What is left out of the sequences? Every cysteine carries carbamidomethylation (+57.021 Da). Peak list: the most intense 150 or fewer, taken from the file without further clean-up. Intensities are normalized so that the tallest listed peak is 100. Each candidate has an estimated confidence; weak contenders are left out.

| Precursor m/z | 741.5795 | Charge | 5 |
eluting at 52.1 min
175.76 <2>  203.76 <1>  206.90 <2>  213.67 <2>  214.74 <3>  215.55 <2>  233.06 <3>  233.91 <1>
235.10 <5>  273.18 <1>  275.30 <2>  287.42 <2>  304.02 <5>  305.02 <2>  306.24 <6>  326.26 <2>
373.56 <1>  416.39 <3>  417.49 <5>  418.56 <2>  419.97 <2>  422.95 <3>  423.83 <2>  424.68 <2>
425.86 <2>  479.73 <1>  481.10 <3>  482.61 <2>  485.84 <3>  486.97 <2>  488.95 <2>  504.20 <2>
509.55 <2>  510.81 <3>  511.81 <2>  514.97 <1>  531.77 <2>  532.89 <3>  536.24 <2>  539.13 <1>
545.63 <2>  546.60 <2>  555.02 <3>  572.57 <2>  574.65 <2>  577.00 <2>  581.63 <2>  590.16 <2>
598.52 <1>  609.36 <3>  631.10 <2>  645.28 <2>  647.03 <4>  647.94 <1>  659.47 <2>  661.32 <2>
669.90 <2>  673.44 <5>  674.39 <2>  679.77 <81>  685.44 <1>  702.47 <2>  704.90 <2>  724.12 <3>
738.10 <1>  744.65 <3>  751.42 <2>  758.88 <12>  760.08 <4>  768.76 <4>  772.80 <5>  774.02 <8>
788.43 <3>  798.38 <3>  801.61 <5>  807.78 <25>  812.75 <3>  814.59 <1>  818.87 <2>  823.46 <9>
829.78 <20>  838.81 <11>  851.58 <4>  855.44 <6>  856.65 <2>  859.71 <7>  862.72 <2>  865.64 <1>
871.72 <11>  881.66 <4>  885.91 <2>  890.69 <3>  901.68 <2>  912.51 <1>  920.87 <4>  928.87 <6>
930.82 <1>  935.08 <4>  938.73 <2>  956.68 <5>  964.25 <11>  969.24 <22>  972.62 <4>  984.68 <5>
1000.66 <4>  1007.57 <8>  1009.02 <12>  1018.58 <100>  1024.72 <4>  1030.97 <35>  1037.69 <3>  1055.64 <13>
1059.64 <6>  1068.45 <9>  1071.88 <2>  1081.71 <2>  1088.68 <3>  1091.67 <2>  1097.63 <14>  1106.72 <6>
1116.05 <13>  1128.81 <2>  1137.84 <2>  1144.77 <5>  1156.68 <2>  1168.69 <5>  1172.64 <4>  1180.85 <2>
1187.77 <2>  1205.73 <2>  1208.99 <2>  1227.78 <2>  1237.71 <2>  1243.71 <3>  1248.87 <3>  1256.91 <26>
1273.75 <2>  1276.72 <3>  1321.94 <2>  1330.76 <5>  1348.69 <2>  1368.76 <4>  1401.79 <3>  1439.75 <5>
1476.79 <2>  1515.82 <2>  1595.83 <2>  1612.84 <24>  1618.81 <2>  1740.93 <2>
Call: ACALSIAESCKPGEPVPPVKPNAGEESVANLDKLR (prob. 98%)
Modified residues: only the fixed ones
Elemental formula: C158H263N45O53S2
Calculated mass: 3702.8709 Da
Mass error: -2.6 ppm
Intensity explained: 19%
Cleavages seen: 9 of 34
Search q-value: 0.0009
From protein: Succinate dehydrogenase [ubiquinone] flavoprotein subunit, mitochondrial (SDHA, A0A6J0VEE9)
Position in protein: 463-497
What each peak is: b4 = 416.39, y6 or y14++ = 758.88, y7-NH3 = 812.75, y7 = 829.78, y24+++ = 838.81, y8 = 928.87, y18++ = 969.24, y19-H2O++ = 1009.02, y21++ = 1116.05, y10 = 1144.77, y23++ = 1208.99, y11-NH3 = 1256.91, y15 = 1612.84

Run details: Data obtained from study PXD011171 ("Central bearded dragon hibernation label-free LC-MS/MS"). Sample species: Pogona vitticeps. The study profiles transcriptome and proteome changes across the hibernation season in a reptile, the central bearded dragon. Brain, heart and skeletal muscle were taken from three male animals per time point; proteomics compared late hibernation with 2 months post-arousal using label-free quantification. Enzyme used for proteolysis: trypsin. Source instrument: Orbitrap Fusion Lumos. Expect fragment mass errors of up to 0.5 m/z.